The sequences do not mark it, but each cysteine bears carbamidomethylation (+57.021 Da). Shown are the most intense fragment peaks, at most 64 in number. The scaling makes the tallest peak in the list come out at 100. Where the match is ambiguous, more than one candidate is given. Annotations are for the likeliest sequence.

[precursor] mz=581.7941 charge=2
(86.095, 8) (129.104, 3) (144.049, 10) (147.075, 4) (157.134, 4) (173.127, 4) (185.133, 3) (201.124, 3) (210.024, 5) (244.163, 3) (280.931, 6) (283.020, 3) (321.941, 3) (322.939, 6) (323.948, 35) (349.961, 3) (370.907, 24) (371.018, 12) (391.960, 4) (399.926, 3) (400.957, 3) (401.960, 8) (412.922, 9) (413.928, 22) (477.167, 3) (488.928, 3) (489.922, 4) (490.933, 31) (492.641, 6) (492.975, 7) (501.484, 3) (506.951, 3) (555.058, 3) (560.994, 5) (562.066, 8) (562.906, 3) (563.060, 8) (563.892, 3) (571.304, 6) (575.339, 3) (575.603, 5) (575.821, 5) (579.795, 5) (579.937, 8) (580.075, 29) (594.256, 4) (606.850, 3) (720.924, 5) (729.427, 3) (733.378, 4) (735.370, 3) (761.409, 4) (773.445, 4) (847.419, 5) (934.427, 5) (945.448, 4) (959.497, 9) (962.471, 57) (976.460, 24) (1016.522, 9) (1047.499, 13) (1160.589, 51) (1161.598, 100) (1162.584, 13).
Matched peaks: y1 +Q 147.075, y8 962.471, b2 +TV 201.124, b8 959.497, b9 +G 1016.522, y8-NH3 945.448, a2 173.127, prec 1162.584, L/I immonium 86.095
Matches:
1. TVTLRDSWGQ, 85%
Mods: none
Formula: C50H79N15O17
Explained intensity: 17%
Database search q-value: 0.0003
Neutral mass: 1161.574 Da
Residues whose order the peaks leave open: T1-V2, T3-W8

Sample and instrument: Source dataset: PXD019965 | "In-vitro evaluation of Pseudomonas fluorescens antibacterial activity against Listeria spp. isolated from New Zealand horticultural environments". Origin (species): Pseudomonas fluorescens. Sample conditions: material: cells; medium: BHI broth; time: 24 h growth; extract: whole-cell lysate, tryptic digest. The peptides come from proteins digested with trypsin. For these measurements the instrument was TripleTOF 6600.